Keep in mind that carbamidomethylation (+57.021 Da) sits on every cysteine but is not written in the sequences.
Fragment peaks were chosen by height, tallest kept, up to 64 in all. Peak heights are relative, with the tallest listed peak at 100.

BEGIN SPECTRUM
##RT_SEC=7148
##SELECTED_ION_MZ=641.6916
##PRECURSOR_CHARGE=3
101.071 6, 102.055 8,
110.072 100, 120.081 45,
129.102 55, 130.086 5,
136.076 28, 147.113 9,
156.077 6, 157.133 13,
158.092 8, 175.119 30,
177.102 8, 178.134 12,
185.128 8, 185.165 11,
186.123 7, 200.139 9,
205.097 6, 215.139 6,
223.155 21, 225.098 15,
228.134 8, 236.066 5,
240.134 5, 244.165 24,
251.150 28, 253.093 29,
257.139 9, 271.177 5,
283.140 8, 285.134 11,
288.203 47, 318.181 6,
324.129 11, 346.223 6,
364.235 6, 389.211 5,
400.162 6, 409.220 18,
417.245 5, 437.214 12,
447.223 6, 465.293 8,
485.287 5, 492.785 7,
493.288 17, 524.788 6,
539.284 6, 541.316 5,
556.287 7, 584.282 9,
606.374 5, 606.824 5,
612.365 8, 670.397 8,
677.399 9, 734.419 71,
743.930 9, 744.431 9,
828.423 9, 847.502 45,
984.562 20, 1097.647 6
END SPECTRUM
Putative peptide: LADHFGGKLHLGFIEIR - 0.80; else LADHFGGKLHLGFIQ(+0.98)IR - 0.10
More than one peptide fits the precursor and some of the fragments.
Observed mass: 1922.053 Da
Assigned peaks (first sequence):
110.072  H immonium
734.419  y6
288.203  y2
847.502  y7
120.081  F immonium
175.119  y1
253.093  int DH
251.150  int LH
223.155  int LH-28
984.562  y8
409.220  a4
225.098  int DH-28
157.133  a2
437.214  b4
285.134  int HF
324.129  int ADH
744.431  y13(2+) 13C
743.930  y13(2+)
677.399  y5
257.139  int HF-28
584.282  b5
185.128  b2
102.055  E immonium
670.397  y12(2+)
158.092  y1-17
177.102  int FG-28
556.287  a5
492.785  y8(2+)
186.123  int GK
1097.647  y9
318.181  int LGF
447.223  int GFIE
400.162  int DHF
205.097  int FG
364.235  int LHL
271.177  y2-17
417.245  y3

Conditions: Sampled organism(s): Homo sapiens. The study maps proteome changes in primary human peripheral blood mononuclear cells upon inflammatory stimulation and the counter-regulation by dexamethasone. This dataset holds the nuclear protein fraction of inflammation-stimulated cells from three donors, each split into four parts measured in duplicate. Conditions of this sample: material: peripheral blood mononuclear cells; treatment: inflammatory stimulation; extract: nuclear proteins; method: Q Exactive LC-MS/MS. Proteins were subjected to digestion with trypsin. Peptide fragmentation: HCD.